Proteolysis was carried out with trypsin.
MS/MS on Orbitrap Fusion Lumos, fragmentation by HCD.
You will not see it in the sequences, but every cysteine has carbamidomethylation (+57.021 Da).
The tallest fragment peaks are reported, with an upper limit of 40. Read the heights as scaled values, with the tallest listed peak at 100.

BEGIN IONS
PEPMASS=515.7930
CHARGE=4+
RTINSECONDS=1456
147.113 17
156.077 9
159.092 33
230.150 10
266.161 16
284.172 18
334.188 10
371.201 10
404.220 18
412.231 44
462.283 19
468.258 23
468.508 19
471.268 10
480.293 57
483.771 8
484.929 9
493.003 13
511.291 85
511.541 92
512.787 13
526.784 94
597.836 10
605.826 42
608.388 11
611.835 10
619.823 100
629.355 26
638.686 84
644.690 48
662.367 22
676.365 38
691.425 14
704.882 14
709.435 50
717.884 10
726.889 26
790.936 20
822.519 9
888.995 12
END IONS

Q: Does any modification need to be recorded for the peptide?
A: No, nothing to report.

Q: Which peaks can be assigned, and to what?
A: 147.113 = y1+ +K, 284.172 = y2+ +H, 480.293 = y4+ +PV, 608.388 = y5+ +K, 709.435 = y6+ +T, 822.519 = y7+ +I, 412.231 = b7++, 526.784 = b9++ +TQ, 619.823 = b10++ +W, 676.365 = b11++ +I, 726.889 = b12++ +T, 484.929 = b12+++, 790.936 = b13++ +K, 888.995 = b15++ +PV, 638.686 = b16+++ +H, 266.161 = y2-H2O+, 462.283 = y4-H2O+, 691.425 = y6-H2O+, 717.884 = b12-H2O++, 511.291 = parent-H2O++++, 511.541 = parent-NH3++++, 230.150 = int(TK), 334.188 = int(PVH), 159.092 = imm W

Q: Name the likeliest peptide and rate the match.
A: AIRRNPDTQWITKPVHK
Assignment confidence: 99%
Also possible: -

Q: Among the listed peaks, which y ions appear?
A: y1, y2, y4, y5, y6 and y7.

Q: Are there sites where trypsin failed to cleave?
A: 2, on the C-terminal side of R3 and R4.

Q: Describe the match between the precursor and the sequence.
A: Calc. m/z 515.7933, error -0.5 ppm.

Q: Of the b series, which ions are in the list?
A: b7, b9, b10, b11, b12, b13, b15 and b16.